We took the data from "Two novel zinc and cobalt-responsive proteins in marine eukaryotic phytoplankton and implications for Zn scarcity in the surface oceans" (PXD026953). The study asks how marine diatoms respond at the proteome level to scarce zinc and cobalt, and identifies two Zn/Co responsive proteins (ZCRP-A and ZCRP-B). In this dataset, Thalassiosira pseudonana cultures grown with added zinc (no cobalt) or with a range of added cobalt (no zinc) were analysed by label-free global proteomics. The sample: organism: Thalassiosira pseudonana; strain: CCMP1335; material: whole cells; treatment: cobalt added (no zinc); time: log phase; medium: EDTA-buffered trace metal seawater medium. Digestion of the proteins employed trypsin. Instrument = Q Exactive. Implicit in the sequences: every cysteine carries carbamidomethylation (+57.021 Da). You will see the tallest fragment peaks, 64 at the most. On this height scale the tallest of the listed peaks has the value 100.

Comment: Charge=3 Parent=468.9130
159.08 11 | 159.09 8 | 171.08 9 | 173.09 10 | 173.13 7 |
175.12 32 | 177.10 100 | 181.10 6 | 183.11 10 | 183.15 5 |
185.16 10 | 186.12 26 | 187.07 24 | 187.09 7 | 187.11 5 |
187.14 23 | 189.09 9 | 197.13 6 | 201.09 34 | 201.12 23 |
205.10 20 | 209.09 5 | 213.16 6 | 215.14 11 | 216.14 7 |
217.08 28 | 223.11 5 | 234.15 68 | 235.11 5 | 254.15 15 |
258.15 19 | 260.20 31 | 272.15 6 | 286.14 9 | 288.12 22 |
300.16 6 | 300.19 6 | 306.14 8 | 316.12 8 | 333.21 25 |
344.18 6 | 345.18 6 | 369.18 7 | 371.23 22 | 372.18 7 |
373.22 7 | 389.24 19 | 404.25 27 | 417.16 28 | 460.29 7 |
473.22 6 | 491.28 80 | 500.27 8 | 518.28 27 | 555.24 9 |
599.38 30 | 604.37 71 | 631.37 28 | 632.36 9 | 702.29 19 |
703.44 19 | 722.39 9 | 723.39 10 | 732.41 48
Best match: TDAEVGEVLSAVSK
Match confidence: confident, 99%
Molecular formula: C59H101N15O24 | Theoretical neutral mass: 1403.7144 Da | Matched intensity: 41% | Precursor neutral mass: 1403.717 Da | Order not fixed by the main ion series: T1-D2, V5-E7, S13-K14
Annotated peaks: 491.28 y5+, 604.37 y6+, 234.15 y2+, 217.08 b2+, 417.16 b4+, 404.25 y4+, 333.21 y3+, 288.12 b3+, 371.23 int(VLSA), 702.29 b7+, 258.15 int(SAV), 703.44 y7+, 189.09 a2+, 555.24 b6-H2O+, 286.14 int(EVG), 316.12 int(DAE), 216.14 y2-H2O+, 345.18 int(SAVS), 300.16 int(AEV), 300.19 int(VLS)